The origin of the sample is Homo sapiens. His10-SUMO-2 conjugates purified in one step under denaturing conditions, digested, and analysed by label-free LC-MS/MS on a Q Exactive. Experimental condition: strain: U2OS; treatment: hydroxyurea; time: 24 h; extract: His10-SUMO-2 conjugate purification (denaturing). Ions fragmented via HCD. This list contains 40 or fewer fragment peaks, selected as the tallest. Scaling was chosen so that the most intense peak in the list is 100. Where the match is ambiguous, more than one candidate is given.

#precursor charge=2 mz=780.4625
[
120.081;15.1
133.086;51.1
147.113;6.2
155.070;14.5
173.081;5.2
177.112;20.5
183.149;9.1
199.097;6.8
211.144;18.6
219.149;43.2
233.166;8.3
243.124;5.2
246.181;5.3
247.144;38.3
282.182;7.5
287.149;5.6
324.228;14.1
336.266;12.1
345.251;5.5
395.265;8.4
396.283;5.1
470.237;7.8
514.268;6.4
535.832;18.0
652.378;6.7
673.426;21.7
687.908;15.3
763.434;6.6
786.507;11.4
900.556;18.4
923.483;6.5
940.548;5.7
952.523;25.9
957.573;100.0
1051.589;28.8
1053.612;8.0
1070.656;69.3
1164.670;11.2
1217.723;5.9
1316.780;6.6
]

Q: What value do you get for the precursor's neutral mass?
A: (m/z − 1.00728) × 2 = 1558.910 Da.

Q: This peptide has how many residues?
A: It contains 14 residues.

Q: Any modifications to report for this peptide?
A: Negative.

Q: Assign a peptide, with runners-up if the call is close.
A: SRVFIGNLNTLVVK - highly likely, 90%

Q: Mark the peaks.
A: y(1) +K (147.11), y(2) +V (246.18), y(3) +V (345.25), y(6) +NTL (673.43), y(7) +L (786.51), y(8) +N (900.56), y(9) +G (957.57), y(10) +I (1070.66), y(10)^2 (535.83), y(11) +F (1217.72), y(12) +V (1316.78), y(9)-17 (940.55), VF-28 internal (219.15), VF internal (247.14), immonium F (120.08)

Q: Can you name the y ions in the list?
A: y1, y2, y3, y6, y7, y8, y9, y10, y11 and y12.

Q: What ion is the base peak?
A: At m/z 957.573: y(9), corresponding to the last 9 residues (GNLNTLVVK), charge 1+.

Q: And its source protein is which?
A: Heterogeneous nuclear ribonucleoprotein C-like 1 (HNRNPCL1, O60812), residues 16 to 29 (shared; other genes: 4).